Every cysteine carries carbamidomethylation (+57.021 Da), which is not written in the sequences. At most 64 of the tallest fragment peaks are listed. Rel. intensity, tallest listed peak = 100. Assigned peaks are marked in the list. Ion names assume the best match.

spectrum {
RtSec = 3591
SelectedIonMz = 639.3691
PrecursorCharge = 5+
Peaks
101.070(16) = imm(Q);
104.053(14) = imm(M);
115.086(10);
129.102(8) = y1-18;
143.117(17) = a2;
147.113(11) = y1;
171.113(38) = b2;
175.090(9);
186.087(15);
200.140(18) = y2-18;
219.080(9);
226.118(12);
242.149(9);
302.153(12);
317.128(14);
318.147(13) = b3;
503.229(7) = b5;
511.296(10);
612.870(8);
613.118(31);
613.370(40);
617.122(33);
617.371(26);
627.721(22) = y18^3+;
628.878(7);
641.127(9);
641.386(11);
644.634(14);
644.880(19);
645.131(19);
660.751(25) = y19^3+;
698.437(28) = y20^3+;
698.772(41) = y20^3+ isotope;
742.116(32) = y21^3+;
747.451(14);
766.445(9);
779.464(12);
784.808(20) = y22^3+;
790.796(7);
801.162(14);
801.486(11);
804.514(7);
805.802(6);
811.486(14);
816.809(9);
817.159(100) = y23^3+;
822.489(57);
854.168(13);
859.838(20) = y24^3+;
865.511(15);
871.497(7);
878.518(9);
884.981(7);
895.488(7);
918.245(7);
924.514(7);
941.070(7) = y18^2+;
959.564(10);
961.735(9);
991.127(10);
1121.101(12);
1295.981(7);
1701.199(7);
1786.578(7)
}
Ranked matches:
1) VAM(+15.99)ANIQPQMLVAGATSIARRANRILLVAK, probability 80%
2) VAMANIQPQM(+15.99)LVAGATSIARRANRILLVAK, probability 10%
Source protein: Vinculin (VCL, P18206)
Protein positions: 739-768
Observed mass: 3191.809 Da

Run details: The sample material stems from Homo sapiens. The sample was digested using trypsin. Precursor fragmentation: HCD.